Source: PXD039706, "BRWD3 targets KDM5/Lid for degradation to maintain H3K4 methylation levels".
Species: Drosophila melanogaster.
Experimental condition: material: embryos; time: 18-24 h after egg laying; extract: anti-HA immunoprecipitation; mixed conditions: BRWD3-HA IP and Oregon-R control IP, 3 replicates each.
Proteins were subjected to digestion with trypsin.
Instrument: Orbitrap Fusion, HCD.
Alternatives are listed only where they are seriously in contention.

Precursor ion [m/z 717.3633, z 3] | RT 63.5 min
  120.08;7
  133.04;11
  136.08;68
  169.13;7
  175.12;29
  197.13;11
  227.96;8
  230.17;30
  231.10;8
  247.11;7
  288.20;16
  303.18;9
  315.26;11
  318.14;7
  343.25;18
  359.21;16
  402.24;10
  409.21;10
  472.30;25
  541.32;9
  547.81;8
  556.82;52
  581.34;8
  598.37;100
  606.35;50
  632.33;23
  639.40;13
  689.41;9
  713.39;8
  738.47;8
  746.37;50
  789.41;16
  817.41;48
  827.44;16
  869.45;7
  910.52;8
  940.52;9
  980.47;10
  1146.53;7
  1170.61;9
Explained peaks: 175.12 (y1); 303.18 (y2); 402.24 (y3); 598.37 (y5); 713.39 (y6); 827.44 (y7); 940.52 (y8); 1170.61 (y10); 359.21 (b1); 472.30 (b2); 632.33 (b3); 746.37 (b4); 817.41 (b5); 980.47 (b6); 581.34 (y5-NH3); 789.41 (a5); 169.13 (PV-CO internal); 197.13 (PV internal); 231.10 (TE internal); 133.04 (C(cam) immonium); 136.08 (Y immonium); 230.17 (intact tag)
Rank 1: (tmt)-EIC(cam)NAYTELNDPVVQR
Probability: 0.99
Elemental formula: C89[13C]4H149N24[15N]O31S | Matched intensity: 67% | Backbone bonds with an ion: 13 of 15 | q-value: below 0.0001 | Measured neutral mass: 2149.068 Da | Order taken from the database: T7-E8, P12-V13